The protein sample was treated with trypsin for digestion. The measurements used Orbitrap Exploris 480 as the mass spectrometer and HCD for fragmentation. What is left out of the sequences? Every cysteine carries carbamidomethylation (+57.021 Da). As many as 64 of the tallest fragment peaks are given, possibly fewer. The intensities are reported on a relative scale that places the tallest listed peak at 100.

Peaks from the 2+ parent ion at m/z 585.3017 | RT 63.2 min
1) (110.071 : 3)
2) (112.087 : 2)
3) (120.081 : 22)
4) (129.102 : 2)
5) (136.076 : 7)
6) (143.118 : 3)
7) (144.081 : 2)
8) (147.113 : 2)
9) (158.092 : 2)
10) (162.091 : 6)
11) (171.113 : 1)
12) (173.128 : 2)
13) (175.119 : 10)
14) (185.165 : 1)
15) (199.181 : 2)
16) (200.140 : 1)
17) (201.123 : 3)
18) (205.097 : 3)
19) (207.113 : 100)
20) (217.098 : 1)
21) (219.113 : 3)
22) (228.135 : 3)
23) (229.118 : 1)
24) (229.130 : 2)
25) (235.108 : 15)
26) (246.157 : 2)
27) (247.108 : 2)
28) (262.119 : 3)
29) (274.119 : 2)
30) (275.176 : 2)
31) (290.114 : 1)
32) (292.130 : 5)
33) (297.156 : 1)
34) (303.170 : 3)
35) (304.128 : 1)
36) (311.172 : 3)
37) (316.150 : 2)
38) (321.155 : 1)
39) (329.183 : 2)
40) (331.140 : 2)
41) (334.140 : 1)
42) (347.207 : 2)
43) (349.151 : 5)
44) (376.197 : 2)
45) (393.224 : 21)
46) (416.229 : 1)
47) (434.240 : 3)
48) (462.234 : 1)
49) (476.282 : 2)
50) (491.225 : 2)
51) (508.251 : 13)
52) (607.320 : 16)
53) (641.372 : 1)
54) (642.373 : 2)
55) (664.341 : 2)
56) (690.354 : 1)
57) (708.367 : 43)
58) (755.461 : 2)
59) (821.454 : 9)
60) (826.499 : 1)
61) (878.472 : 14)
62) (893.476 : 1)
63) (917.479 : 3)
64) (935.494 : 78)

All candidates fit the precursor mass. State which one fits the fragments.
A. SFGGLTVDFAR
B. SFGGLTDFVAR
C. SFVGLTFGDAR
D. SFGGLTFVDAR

It's A: SFGGLTVDFAR. Looking at matched b and y ions, we get 13 for A, 11 for B, 4 for C and 11 for D.

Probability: 0.99
Fragment assignments:
112.09: imm. R-NH3
120.08: imm. F
143.12: internal GL-CO
158.09: y1-NH3
171.11: internal GL
173.13: internal TV-CO
175.12: y1
201.12: internal TV
205.10: internal FG
207.11: a2
217.10: b2-H2O
219.11: internal FA
228.14: internal GGL
229.13: y2-NH3
235.11: b2
246.16: y2
262.12: internal FGG
274.12: b3-H2O
292.13: b3
316.15: internal TVD
321.16: a4
329.18: internal GGLT
331.14: b4-H2O
334.14: internal DFA
349.15: b4
376.20: y3-NH3
393.22: y3
434.24: a5
462.23: b5
491.23: y4-NH3
508.25: y4
607.32: y5
690.35: y6-H2O
708.37: y6
821.45: y7
878.47: y8
917.48: y9-H2O
935.49: y9